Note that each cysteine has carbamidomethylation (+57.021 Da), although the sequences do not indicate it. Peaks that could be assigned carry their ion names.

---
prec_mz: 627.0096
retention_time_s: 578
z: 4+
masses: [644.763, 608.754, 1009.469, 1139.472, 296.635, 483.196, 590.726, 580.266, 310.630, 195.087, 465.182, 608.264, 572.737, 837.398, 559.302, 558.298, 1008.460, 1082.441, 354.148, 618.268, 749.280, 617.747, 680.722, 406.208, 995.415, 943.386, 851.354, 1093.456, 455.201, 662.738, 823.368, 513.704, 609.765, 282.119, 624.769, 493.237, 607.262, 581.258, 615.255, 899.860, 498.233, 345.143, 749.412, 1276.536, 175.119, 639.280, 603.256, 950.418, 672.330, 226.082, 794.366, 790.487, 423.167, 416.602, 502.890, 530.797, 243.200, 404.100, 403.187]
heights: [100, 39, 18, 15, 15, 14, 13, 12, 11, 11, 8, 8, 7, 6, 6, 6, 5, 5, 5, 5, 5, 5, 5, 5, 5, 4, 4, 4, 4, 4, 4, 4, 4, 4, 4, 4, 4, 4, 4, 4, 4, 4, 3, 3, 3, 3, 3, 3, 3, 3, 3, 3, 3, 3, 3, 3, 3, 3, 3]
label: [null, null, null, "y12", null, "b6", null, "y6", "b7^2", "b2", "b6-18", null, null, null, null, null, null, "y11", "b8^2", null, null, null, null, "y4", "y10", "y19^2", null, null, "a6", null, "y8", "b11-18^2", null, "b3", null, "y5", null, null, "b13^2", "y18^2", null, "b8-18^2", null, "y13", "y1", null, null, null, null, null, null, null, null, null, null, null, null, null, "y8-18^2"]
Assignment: HGSGSGHSSSYGQHGSGS(fo)GWSSSSGR (weak, 60%); else HGSGSGHSSSYGQHGSGSGWS(fo)SSSGR (very weak, 20%); else other (very weak, 20%)
The peaks do not settle the modification site.
Neutral mass: 2504.009 Da

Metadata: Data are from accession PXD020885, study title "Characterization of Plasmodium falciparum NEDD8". Sample from Saccharomyces cerevisiae. Protein digestion was performed with trypsin. Setup: Q Exactive HF, HCD.